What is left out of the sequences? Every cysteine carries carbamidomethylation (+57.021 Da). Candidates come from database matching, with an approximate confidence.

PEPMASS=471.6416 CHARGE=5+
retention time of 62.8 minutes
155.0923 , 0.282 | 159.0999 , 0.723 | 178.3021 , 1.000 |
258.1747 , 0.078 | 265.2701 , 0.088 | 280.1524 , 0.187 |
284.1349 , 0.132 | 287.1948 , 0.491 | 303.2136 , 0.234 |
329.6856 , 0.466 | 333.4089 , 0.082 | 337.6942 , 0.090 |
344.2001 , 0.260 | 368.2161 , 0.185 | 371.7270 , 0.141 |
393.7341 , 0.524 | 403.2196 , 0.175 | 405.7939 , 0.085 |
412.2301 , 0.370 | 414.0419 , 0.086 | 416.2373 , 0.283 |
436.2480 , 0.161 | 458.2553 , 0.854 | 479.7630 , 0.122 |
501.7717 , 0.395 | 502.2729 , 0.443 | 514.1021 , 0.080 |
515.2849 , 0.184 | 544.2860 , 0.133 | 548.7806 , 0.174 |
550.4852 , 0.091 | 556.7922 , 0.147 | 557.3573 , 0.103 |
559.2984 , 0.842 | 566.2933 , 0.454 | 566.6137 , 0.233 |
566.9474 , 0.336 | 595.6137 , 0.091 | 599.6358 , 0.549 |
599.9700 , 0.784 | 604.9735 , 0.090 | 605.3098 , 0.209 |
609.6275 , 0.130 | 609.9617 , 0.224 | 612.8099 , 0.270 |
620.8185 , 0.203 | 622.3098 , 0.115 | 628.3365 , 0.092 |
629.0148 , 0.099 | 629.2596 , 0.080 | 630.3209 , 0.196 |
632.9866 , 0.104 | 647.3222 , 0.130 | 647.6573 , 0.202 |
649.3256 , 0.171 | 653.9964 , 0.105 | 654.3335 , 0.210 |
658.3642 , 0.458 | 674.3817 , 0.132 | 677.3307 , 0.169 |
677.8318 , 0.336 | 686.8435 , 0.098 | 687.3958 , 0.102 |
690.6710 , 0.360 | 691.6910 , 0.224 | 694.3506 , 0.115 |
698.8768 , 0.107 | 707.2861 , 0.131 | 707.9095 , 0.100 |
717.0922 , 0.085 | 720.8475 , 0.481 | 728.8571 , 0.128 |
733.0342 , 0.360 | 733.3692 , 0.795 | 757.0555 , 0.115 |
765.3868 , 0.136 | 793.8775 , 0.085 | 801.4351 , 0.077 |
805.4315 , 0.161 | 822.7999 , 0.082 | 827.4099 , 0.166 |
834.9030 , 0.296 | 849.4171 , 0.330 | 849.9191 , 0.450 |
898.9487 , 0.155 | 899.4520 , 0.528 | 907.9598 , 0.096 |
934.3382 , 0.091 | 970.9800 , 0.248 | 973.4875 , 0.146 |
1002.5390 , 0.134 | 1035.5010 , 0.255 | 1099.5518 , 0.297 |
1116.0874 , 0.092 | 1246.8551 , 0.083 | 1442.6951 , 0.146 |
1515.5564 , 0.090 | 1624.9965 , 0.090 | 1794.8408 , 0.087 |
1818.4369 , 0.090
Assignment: HEKFKVESEQQYFEIEKR
Certainty: firm, 99%
Modifications: none | Chemical formula: C106H160N28O33 | Explained intensity: 62% | Source protein: Nucleoprotein TPR (TPR, P12270) | Position in protein: 43-60 | Organism: Homo sapiens | Order taken from the database: none
Interpreted peaks: c1+ = 155.0923, z1+ = 159.0999, c4++ = 280.1524, c2+ = 284.1349, z2+ = 287.1948, y2+ = 303.2136, z5++ = 329.6856, c5++ = 344.2001, c6++ = 393.7341, z6++ = 403.2196, c3+ = 412.2301, z3+ = 416.2373, c7++ = 458.2553, c8++ = 501.7717, c8++ isotope = 502.2729, z8++ = 548.7806, c4+ = 559.2984, c9++ = 566.2933, c13+++ = 566.6137, c13+++ isotope = 566.9474, z14+++ = 599.6358, z14+++ isotope = 599.9700, c14+++ = 609.6275, c14+++ isotope = 609.9617, z9++ = 612.8099, c10++ = 630.3209, c15+++ = 647.3222, c15+++ isotope = 647.6573, z5+ = 658.3642, y5+ = 674.3817, z10++ = 677.3307, c5+ = 687.3958, c11++ = 694.3506, z11++ = 720.8475, c17+++ = 733.0342, c17+++ isotope = 733.3692, z6+ = 805.4315, z13++ = 834.9030, c13++ = 849.4171, c13++ isotope = 849.9191, z14++ = 898.9487, c8+ = 1002.5390

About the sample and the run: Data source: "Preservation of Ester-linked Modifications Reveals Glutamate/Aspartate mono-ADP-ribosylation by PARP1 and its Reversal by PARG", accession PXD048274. Origin (species): Homo sapiens. Sample conditions: strain: U2OS; material: cells; genotype: HPF1 knockout; treatment: hydrogen peroxide; dose: 2 mM; time: 10 min; extract: whole cell lysate, mono-ADP-ribose peptide enrichment. Protease used: trypsin. Run on Orbitrap Fusion Lumos, fragmented with ETD.